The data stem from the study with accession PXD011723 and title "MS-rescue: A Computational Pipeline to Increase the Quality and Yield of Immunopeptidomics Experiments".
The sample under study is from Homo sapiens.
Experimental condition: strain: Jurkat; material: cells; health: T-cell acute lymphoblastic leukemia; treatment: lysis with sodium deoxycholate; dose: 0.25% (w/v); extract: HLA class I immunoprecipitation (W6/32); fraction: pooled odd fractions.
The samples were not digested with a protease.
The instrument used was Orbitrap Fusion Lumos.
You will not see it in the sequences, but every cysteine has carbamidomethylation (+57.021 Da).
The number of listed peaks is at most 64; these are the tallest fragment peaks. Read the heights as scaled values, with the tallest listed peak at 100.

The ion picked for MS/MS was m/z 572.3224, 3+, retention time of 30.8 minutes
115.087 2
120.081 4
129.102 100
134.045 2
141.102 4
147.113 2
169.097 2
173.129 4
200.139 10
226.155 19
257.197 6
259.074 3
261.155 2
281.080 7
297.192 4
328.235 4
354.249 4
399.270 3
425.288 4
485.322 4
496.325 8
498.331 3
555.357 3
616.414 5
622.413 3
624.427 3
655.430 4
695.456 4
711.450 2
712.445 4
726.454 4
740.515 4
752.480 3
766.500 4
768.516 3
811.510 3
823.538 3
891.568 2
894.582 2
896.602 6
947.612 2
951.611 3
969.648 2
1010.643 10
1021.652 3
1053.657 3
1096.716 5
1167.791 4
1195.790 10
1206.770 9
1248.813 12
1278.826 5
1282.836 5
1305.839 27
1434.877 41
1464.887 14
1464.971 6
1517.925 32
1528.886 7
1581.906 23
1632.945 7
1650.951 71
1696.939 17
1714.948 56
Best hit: ADKRIKVAKPVVEM(+15.99)D, probability 0.99
Modified residues: oxidation on M14; Chemical formula: C74H131N21O23S; Precursor error: +0.4 ppm; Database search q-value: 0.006; Protein match: Isocitrate dehydrogenase [NADP], mitochondrial (IDH2, P48735); Protein positions: 40-54; Precursor neutral mass: 1713.945 Da; Residues whose order the peaks leave open: A1-D2, K3-K6, A8-K9, P10-V11
What each peak is:
134.045 y1
281.080 y2
297.192 internal AKP
712.445 b6
811.510 b7
1010.643 b9
1206.770 b11
1305.839 b12
1434.877 b13
1464.887 y13-CH4SO
1528.886 y13
1581.906 b14
1714.948 precursor